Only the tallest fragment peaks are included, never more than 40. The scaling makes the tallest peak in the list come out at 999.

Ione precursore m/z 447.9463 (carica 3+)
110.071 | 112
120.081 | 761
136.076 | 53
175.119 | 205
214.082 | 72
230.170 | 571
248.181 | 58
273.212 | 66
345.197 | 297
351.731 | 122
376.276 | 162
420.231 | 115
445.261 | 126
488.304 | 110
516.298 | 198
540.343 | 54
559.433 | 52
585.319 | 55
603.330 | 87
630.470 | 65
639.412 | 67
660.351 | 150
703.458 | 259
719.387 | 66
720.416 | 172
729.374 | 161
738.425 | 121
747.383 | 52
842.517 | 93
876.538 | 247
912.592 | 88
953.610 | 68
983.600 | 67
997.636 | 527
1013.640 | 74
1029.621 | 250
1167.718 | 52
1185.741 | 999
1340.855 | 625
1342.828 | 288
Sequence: (tmt)-DPLK(tmt)TPGR
ID confidence: 0.95
Backbone bonds with an ion: 4 of 7; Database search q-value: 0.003; Source protein: Aladin (AAAS, Q9NRG9); Species: Homo sapiens; Order taken from the database: P2-K4, P6-G7
Peaks accounted for: 175.119 [y1], 997.636 [y7], 345.197 [b1], 912.592 [b4], 1013.640 [b5], 1167.718 [b7], 230.170 [cleaved tag]

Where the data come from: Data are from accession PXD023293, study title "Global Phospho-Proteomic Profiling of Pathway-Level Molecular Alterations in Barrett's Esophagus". This sample is of Homo sapiens origin. Sample conditions: material: esophageal biopsy; multiplexed: Barrett's esophagus, paired adjacent normal and non-Barrett's control biopsies. The digestion used trypsin. Analysis was carried out on Q Exactive HF-X. Peaks come from MaxQuant's processed lists, in which most multiply charged fragments are given as 1+.